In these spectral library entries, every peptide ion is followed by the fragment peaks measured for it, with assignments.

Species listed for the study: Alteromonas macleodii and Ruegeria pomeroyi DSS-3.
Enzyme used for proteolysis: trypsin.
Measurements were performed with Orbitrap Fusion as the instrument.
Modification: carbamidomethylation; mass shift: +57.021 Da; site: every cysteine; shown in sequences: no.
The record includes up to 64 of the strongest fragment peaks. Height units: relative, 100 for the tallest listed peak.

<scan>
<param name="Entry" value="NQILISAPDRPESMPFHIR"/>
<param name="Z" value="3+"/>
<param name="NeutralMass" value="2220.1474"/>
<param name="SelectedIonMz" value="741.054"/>
<mz>1185.68 1113.55 1057.54 1027.57 1019.06 1018.55 990.03 963.54 955.03 933.49 925.47 924.98 907.01 906.53 894.47 887.45 886.57 876.95 872.48 849.50 820.40 812.39 798.97 776.88 763.46 732.86 727.94 716.40 679.38 674.42 673.70 671.40 669.38 635.33 632.32 610.28 561.34 469.28 462.27 374.24 356.19 339.17 311.17 299.17 293.16 275.17 243.11 242.15 228.13 227.18 226.08 225.10 213.16 209.06 201.12 201.09 199.18 198.09 193.10 187.14 185.16 175.12 171.11 152.06</mz>
<intensity>11 15 7 28 19 5 47 39 7 69 6 5 6 19 4 6 8 63 9 19 70 5 24 13 11 6 8 7 14 7 6 11 6 27 6 8 9 11 6 4 60 13 6 5 5 8 100 5 5 6 41 6 5 10 9 7 7 5 5 5 5 34 15 6</intensity>
<label>"" "y9" "" "" "" "" "y17++" "" "" "y16++" "" "" "" "" "" "y7" "" "y15++" "" "" "y14++" "" "" "" "" "y12-NH3++" "" "" "" "" "" "" "" "y10++" "" "" "" "b4" "" "" "b3" "b3-NH3" "" "" "" "" "b2" "internal-QI" "" "internal-IL" "b2-NH3" "b2-H2O" "" "" "internal-IS" "" "internal-IL-CO" "" "" "" "" "y1" "" ""</label>
</scan>
Match confidence: 0.99

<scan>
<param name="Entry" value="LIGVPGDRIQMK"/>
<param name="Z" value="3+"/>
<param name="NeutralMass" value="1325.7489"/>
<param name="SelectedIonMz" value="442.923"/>
<mz>944.50 927.48 926.49 847.44 830.42 823.44 816.40 798.39 790.42 770.39 722.41 721.43 719.35 675.40 667.35 644.40 639.36 607.34 592.38 573.36 550.80 539.29 522.27 521.35 472.75 464.24 463.75 460.28 434.27 428.26 426.21 409.25 408.26 381.25 369.25 361.70 347.19 334.18 329.19 320.18 298.21 296.16 295.18 288.20 284.20 278.15 276.16 270.11 258.14 242.15 240.13 227.17 225.12 224.14 214.15 199.18 197.13 196.14 185.13 175.12 171.11 169.13 157.13 157.10</mz>
<intensity>46 4 3 12 3 2 11 9 2 6 2 3 2 5 13 16 3 2 5 8 7 3 2 5 100 8 4 17 20 2 5 3 6 2 2 3 16 11 2 3 4 3 5 2 4 8 7 4 7 2 3 9 2 5 7 53 12 10 6 2 4 2 5 5</intensity>
<label>"y8" "y8-NH3" "y8-H2O" "y7" "y7-NH3" "" "" "" "y6" "" "" "" "" "y5" "internal-PGDRIQ" "" "" "y11++" "" "" "y10++" "internal-PGDRI" "" "" "y8++" "y8-NH3++" "y8-H2O++" "" "" "" "internal-PGDR" "" "" "" "" "" "" "" "" "" "" "" "" "" "b3" "y2" "" "internal-PGD" "" "" "" "b2" "" "" "" "a2" "internal-VP" "" "" "" "internal-IG" "internal-VP-CO" "" "internal-GV"</label>
</scan>
Match confidence: 0.99

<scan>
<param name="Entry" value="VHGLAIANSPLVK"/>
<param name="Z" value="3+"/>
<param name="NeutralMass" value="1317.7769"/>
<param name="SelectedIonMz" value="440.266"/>
<mz>770.39 728.43 711.40 676.38 673.34 662.40 657.39 640.37 639.38 591.36 577.31 572.29 563.37 558.30 549.32 543.35 492.29 478.28 468.27 466.23 464.23 459.23 456.32 450.28 435.23 412.22 407.24 395.19 385.70 379.25 379.21 359.27 336.17 310.21 308.17 300.16 298.18 294.16 288.20 286.65 282.19 280.16 272.17 246.18 242.15 237.13 229.12 220.11 213.16 211.14 209.14 201.12 199.18 195.09 191.12 187.07 186.09 185.16 183.15 175.12 171.11 166.06 159.08 157.13</mz>
<intensity>63 27 13 12 13 7 33 11 7 34 15 16 9 5 7 21 9 100 6 6 8 5 41 20 14 7 22 7 23 7 20 6 7 11 11 11 12 29 13 12 5 7 16 23 7 36 18 11 8 24 7 5 14 12 5 9 7 36 13 16 7 9 9 5</intensity>
<label>"" "y7" "y7-NH3" "" "" "b7" "y6" "y6-NH3" "y6-H2O" "b6" "" "" "" "" "" "y5" "" "b5" "" "" "" "" "y4" "a5" "" "internal-NSPL" "b4" "" "" "a4" "internal-HGLA" "y3" "" "internal-PLV" "internal-HGL" "" "internal-SPL" "b3" "" "" "" "internal-SPL-H2O" "" "y2" "internal-GLA" "b2" "" "" "" "internal-PL" "a2" "" "" "internal-HG" "" "" "internal-AN" "" "internal-PL-CO" "" "internal-GL" "" "" ""</label>
</scan>
Match confidence: 0.99

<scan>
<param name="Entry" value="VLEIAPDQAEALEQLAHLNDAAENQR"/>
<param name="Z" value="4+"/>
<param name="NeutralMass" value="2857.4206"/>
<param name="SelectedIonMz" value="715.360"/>
<mz>1238.59 1167.55 1030.49 1006.45 996.99 961.97 961.47 945.50 918.42 917.40 896.95 888.93 861.44 844.45 805.39 804.89 803.36 796.38 778.71 773.41 754.39 751.48 740.37 731.85 688.34 645.35 643.31 619.79 617.30 612.26 587.79 584.27 579.28 546.26 541.22 530.33 529.75 526.32 503.73 455.29 427.26 417.22 413.24 412.18 342.20 341.14 314.17 282.18 243.13 230.11 215.14 213.16 213.09 211.14 201.09 200.14 197.13 185.16 185.13 175.12 173.09 169.13 169.10 157.13</mz>
<intensity>25 49 54 34 17 34 19 89 24 55 38 17 38 67 41 37 18 25 23 100 34 27 17 31 49 17 22 16 41 22 17 30 24 25 20 22 25 29 26 19 20 25 20 32 50 55 18 17 39 19 35 79 35 17 28 18 22 83 36 48 34 22 22 22</intensity>
<label>"y11" "y10" "y9" "" "y18++" "y17++ isotope" "y17++" "" "" "y8" "y16++" "" "y15++" "" "y14++ isotope" "y14++" "y7" "y14-NH3++" "" "" "" "" "y13++" "y13-NH3++" "y6" "" "" "y11++" "y5" "internal-PDQAEA" "" "y10++" "" "y4" "internal-PDQAE" "" "" "b5" "" "b4" "internal-LEIA" "y3" "" "internal-APDQ" "b3" "internal-PDQ" "internal-EIA" "internal-IAP" "internal-LE" "" "internal-LE-CO" "b2" "internal-PD" "" "internal-AE" "" "" "a2" "internal-IA" "y1" "internal-AE-CO" "" "internal-AP" "internal-IA-CO"</label>
</scan>
Match confidence: 0.99

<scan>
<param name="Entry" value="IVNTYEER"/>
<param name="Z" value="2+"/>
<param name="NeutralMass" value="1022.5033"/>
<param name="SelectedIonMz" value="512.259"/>
<mz>925.41 910.43 893.40 838.37 824.38 822.33 821.34 811.36 794.33 793.35 777.32 776.33 716.35 710.84 710.31 697.31 679.31 668.32 667.82 659.31 658.82 639.30 624.31 623.28 610.80 596.27 591.33 579.24 560.28 516.76 508.20 494.27 476.21 433.20 423.23 416.18 410.68 398.17 397.67 397.18 374.67 361.19 327.20 304.16 296.17 293.11 287.13 269.12 246.16 216.10 214.12 213.16 212.10 198.09 188.10 187.11 185.16 175.12 173.13 171.08 169.10 159.11 158.09 157.13</mz>
<intensity>10 24 5 3 5 2 4 100 22 11 2 3 3 3 15 20 2 10 9 4 2 2 3 5 7 15 5 3 4 3 2 6 4 9 6 2 3 3 3 3 2 4 3 21 5 2 3 3 16 9 3 20 4 3 4 2 72 23 3 4 2 3 5 2</intensity>
<label>"" "y7" "y7-NH3" "" "" "" "" "y6" "y6-NH3" "y6-H2O" "" "" "" "" "" "y5" "y5-H2O" "" "" "" "" "" "" "" "" "y4" "" "y4-NH3" "" "" "internal-NTYE" "" "" "y3" "" "y3-NH3" "" "" "" "y6-H2O++" "" "" "b3" "y2" "" "internal-YE" "y2-NH3" "" "" "internal-NT" "internal-VN" "b2" "" "internal-NT-H2O" "internal-NT-CO" "" "a2" "y1" "" "" "" "" "y1-NH3" ""</label>
</scan>
Match confidence: 0.99